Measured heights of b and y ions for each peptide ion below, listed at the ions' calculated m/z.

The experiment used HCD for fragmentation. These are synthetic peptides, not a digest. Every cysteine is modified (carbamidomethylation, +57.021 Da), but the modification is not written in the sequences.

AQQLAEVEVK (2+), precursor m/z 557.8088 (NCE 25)
147.113 ... 7 y1; 200.103 ... 70 b2; 246.181 ... 9 y2;
328.162 ... 31 b3; 375.224 ... 8 y3; 441.246 ... 10 b4;
458.261 ... 10 y8^2+; 474.292 ... 12 y4; 512.283 ... 3 b5;
522.290 ... 6 y9^2+; 603.335 ... 16 y5; 641.325 ... 3 b6;
674.372 ... 54 y6; 740.394 ... 1 b7; 787.456 ... 52 y7;
869.436 ... 2 b8; 915.515 ... 100 y8; 968.505 ... 2 b9

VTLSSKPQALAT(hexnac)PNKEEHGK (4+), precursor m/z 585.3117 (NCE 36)
147.113 ... 9 y1; 201.123 ... 80 b2; 204.134 ... 24 y2;
341.193 ... 35 y3; 401.239 ... 7 b4; 456.761 ... 8 b9^2+;
469.738 ... 46 y8^2+; 470.236 ... 40 y4; 513.303 ... 2 b10^2+;
599.278 ... 19 y5; 727.373 ... 11 y6; 841.416 ... 14 y7;
938.469 ... 100 y8; 1096.636 ... 3 b11

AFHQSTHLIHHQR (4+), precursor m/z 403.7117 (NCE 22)
175.119 ... 2 y1; 219.113 ... 6 b2; 220.622 ... 27 y3^2+;
289.151 ... 6 y4^2+; 303.178 ... 6 y2; 314.179 ... 4 y7^3+;
345.693 ... 5 y5^2+; 356.172 ... 4 b3; 376.872 ... 3 y9^3+;
391.537 ... 4 b10^3+; 402.235 ... 14 y6^2+; 405.188 ... 4 b7^2+;
419.558 ... 6 y10^3+; 437.223 ... 2 b11^3+; 440.236 ... 8 y3;
461.730 ... 3 b8^2+; 465.245 ... 100 y11^3+; 470.765 ... 10 y7^2+;
514.268 ... 14 y12^3+; 518.272 ... 2 b9^2+; 521.289 ... 1 y8^2+;
564.805 ... 4 y9^2+; 577.295 ... 5 y4; 586.802 ... 6 b10^2+;
628.834 ... 5 y10^2+; 690.379 ... 2 y5; 1035.537 ... 2 b9

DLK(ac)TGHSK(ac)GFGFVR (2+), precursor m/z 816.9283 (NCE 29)
175.119 ... 23 y1; 229.118 ... 9 b2; 274.187 ... 8 y2;
399.224 ... 56 b3; 421.256 ... 5 y3; 478.277 ... 20 y4;
500.271 ... 12 b4; 538.785 ... 30 y9^2+; 557.293 ... 2 b5;
567.296 ... 22 y10^2+; 606.804 ... 2 b11^2+; 617.820 ... 56 y11^2+;
625.346 ... 10 y5; 682.367 ... 41 y6; 694.352 ... 31 b6;
702.873 ... 100 y12^2+; 759.415 ... 48 y13^2+; 781.384 ... 14 b7;
852.473 ... 31 y7; 939.505 ... 80 y8; 951.489 ... 11 b8;
1008.511 ... 6 b9; 1076.564 ... 36 y9; 1133.585 ... 79 y10;
1155.579 ... 8 b10; 1212.601 ... 5 b11; 1234.633 ... 96 y11;
1359.669 ... 8 b12; 1404.738 ... 9 y12; 1458.738 ... 8 b13

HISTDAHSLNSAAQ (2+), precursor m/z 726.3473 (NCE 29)
147.076 ... 88 y1; 218.114 ... 78 y2; 289.151 ... 7 y3;
338.182 ... 81 b3; 376.183 ... 12 y4; 381.680 ... 4 b7^2+;
425.196 ... 12 b8^2+; 439.230 ... 12 b4; 481.738 ... 8 b9^2+;
490.226 ... 9 y5; 538.760 ... 34 b10^2+; 554.257 ... 19 b5;
582.276 ... 65 b11^2+; 603.310 ... 6 y6; 617.794 ... 67 b12^2+;
625.294 ... 30 b6; 653.313 ... 100 b13^2+; 690.342 ... 8 y7;
762.353 ... 24 b7; 827.401 ... 13 y8; 849.385 ... 14 b8;
898.438 ... 18 y9; 962.469 ... 22 b9; 1013.465 ... 12 y10;
1076.512 ... 23 b10; 1114.512 ... 54 y11; 1163.544 ... 15 b11;
1234.581 ... 27 b12; 1305.618 ... 42 b13

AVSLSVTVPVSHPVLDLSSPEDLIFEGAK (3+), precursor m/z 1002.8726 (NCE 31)
147.113 ... 9 y1; 171.113 ... 43 b2; 258.145 ... 46 b3;
275.171 ... 28 y3; 371.229 ... 7 b4; 404.214 ... 24 y4;
458.261 ... 12 b5; 551.282 ... 56 y5; 557.329 ... 6 b6;
559.790 ... 11 y10^2+; 664.366 ... 19 y6; 777.451 ... 21 y7;
892.477 ... 13 y8; 915.480 ... 9 y17^2+; 984.010 ... 14 y18^2+;
1027.526 ... 15 y19^2+; 1118.573 ... 47 y10; 1125.586 ... 100 y21^2+;
1175.120 ... 21 y22^2+; 1205.605 ... 22 y11; 1225.644 ... 25 y23^2+;
1275.178 ... 22 y24^2+; 1292.637 ... 22 y12; 1318.695 ... 29 y25^2+;
1405.721 ... 16 y13; 1418.753 ... 8 y27^2+; 1520.748 ... 16 y14;
1633.832 ... 6 y15; 1829.953 ... 49 y17

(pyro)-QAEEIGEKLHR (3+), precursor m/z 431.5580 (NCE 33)
175.119 ... 36 y1; 183.076 ... 27 b2; 277.182 ... 21 y4^2+;
312.119 ... 16 b3; 312.178 ... 36 y2; 341.703 ... 4 y5^2+;
370.214 ... 100 y6^2+; 425.262 ... 48 y3; 426.756 ... 49 y7^2+;
441.162 ... 6 b4; 491.277 ... 18 y8^2+; 553.357 ... 32 y4;
555.799 ... 12 y9^2+; 591.317 ... 2 y10^2+; 682.399 ... 9 y5;
739.421 ... 51 y6; 852.505 ... 6 y7